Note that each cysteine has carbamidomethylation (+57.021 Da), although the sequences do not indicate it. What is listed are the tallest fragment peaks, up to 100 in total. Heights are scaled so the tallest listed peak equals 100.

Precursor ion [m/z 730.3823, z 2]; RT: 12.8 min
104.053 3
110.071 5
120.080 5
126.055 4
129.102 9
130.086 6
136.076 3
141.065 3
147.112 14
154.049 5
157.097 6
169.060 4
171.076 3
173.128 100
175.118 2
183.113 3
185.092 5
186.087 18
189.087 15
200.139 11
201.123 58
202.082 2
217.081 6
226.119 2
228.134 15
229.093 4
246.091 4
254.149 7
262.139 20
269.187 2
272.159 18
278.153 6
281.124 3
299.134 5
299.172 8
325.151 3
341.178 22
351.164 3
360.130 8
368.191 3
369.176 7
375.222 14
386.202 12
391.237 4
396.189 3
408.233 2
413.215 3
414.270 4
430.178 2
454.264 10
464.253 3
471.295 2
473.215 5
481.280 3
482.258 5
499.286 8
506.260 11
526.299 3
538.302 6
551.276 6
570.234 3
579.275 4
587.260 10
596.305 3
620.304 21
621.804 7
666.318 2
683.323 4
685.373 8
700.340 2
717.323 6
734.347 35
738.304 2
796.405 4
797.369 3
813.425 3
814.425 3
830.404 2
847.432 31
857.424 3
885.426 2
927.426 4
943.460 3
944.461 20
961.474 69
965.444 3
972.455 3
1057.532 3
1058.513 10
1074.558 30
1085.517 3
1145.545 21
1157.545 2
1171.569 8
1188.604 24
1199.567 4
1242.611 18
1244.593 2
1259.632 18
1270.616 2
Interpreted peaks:
147.112	y1 +K
262.139	y2 +D
375.222	y3 +L
506.260	y4 +M
620.304	y5 +N
734.347	y6 +N
847.432	y7 +L
961.474	y8 +N
1074.558	y9 +L
1188.604	y10 +N
1259.632	y11 +A
201.123	b2 +SL
272.159	b3 +A
386.202	b4 +N
499.286	b5 +L
129.102	y1-H2O
130.086	y1-NH3
717.323	y6-NH3
830.404	y7-NH3
943.460	y8-H2O
1057.532	y9-NH3
1171.569	y10-NH3
1242.611	y11-NH3
621.804	y11-NH3²⁺
183.113	b2-H2O
254.149	b3-H2O
368.191	b4-H2O
369.176	b4-NH3
481.280	b5-H2O
482.258	b5-NH3
596.305	b6-NH3
173.128	a2
186.087	internal AN
200.139	internal NL-CO
228.134	internal NL
229.093	internal NN
246.091	internal NM
299.172	internal LAN
360.130	internal NNM
413.215	internal ANLN
473.215	internal LNNM
104.053	imm M
Rank 1: SLANLNLNNMLDK, firm
Modified residues: none
Calculated monoisotopic mass: 1458.7501 Da
Share of listed intensity explained: 70%
Order not shown by the fragments: S1-L2
Further peaks fit a co-eluting peptide: SEPSNMQFFLMK [z=2] - b2 217.081, y2 278.153, y3 391.237, y4 538.302, y5 685.373, y6 813.425, y8 1058.513, y9 1145.545

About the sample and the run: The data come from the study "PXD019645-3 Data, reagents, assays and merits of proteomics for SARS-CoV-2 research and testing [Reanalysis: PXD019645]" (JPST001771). The sample: material: cells. The protease used was trypsin. Source instrument: Orbitrap Fusion Lumos.